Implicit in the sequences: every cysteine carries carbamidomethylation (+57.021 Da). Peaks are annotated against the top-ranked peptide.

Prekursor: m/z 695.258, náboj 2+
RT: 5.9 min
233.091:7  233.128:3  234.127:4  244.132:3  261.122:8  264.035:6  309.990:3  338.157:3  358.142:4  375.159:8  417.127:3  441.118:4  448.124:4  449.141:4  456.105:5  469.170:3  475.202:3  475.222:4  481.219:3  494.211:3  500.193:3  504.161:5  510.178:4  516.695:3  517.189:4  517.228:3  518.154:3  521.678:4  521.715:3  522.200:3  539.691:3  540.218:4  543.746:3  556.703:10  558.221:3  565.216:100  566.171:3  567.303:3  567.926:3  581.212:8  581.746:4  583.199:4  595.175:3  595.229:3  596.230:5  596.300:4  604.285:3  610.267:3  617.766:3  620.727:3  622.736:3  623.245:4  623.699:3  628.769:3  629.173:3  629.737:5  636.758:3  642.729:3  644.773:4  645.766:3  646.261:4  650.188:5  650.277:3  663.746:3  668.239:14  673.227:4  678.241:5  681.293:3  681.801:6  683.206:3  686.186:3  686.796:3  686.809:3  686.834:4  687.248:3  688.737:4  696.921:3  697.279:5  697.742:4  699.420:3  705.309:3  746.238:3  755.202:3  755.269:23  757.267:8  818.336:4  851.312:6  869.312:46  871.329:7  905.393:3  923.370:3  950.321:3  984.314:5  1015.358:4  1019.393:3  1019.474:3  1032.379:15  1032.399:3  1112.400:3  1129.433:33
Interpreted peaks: y4 = 581.21, y5 = 668.24, y6 = 755.27, y7 = 869.31, y8 = 1032.38, y8^2+ = 516.70, y9 = 1129.43, y9^2+ = 565.22, y10^2+ = 629.74, b3 = 358.14, y2-NH3 = 244.13, y7-H2O = 851.31, y8-NH3 = 1015.36, y9-NH3 = 1112.40, y9-NH3^2+ = 556.70, y10-H2O^2+ = 620.73, a2 = 233.09, PY-CO internal = 233.13, PY internal = 261.12, NSSC internal = 449.14
Peptide candidates:
#1 MEPYNSSCCNK (0.99)
PTMs: only the fixed ones
Monoisotopic mass: 1388.5159 Da
Bonds covered: 7 of 10
Neutral mass: 1388.501 Da
Stretches of unproven order: C8-K11

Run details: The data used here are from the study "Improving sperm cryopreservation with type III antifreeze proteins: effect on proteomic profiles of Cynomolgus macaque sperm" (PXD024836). Protein digestion was performed with trypsin. The instrument was timsTOF Pro.